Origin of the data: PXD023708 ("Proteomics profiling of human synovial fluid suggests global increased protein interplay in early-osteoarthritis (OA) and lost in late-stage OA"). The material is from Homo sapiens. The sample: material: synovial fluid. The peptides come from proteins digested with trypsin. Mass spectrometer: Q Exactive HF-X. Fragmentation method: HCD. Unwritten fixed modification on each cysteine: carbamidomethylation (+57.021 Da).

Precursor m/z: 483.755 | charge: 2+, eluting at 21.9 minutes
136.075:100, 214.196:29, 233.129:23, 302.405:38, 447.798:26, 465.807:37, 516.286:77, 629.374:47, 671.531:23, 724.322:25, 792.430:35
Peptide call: SSYLNVQR
Chance of being right: 0.90
Modified residues: none | Elemental formula: C41H67N13O14 | Monoisotopic mass: 965.4930 Da | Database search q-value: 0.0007 | Taxon: Homo sapiens | Cleavage: one end was not made by the enzyme | Order taken from the database: N5-R8
Peak labels: 136.08 imm Y, 516.29 y4, 629.37 y5, 792.43 y6